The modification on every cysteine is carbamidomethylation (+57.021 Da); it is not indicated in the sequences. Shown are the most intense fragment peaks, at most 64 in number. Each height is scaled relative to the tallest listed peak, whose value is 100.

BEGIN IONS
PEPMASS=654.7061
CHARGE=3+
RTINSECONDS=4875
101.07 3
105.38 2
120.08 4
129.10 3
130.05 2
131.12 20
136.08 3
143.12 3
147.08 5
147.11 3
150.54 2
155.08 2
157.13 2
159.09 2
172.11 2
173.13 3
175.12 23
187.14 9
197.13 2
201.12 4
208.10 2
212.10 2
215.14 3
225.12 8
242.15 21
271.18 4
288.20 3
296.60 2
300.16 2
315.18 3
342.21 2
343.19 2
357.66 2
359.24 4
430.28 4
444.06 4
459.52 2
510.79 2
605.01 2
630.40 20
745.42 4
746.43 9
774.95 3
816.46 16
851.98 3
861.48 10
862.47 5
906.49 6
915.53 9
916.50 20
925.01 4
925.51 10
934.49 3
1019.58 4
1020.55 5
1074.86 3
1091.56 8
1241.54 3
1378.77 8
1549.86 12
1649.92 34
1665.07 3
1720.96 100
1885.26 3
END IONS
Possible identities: no confident match

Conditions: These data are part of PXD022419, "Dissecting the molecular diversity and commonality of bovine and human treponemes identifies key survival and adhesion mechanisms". Digestion was done with trypsin. Instrument for these spectra: Q Exactive.